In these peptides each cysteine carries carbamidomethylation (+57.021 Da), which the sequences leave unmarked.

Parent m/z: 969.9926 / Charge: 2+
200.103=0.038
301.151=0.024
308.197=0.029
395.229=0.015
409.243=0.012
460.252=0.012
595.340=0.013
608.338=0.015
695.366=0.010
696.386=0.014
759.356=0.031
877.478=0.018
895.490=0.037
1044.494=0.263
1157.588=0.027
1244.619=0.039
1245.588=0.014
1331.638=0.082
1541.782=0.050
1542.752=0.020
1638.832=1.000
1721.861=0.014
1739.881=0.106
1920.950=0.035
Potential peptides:
#1 AQTPPISSLPTSPSDEVGR (near certain, 99%)
Modified residues: none
Formula: C82H135N23O31
Precursor mass error: +0.6 ppm
Cleavages seen: 9 of 18
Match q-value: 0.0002
From protein: Probable E3 ubiquitin-protein ligase HERC1 (HERC1, Q15751)
Protein positions: 2699-2717
Organism: Homo sapiens
Observed mass: 1937.971 Da
Assigned peaks:
b2: 200.103
b3: 301.151
int(PPI): 308.197
int(PPIS): 395.229
int(TPPI): 409.243
y4: 460.252
b6: 608.338
b7: 695.366
y7: 759.356
b9-H2O: 877.478
b9: 895.490
y10: 1044.494
y11: 1157.588
y12: 1244.619
y13: 1331.638
y15: 1541.782
y16: 1638.832
y17-H2O: 1721.861
y17: 1739.881

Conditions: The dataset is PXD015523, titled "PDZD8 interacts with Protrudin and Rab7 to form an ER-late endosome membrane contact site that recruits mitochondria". The sample analysed here came from Homo sapiens. Experimental condition: strain: HCT116; material: cells; treatment: DSP crosslinking; extract: immunoprecipitation, on-bead tryptic digest. The protease used was trypsin. Run on Q Exactive Plus. The software merged each recognised isotope cluster into one peak at charge 1.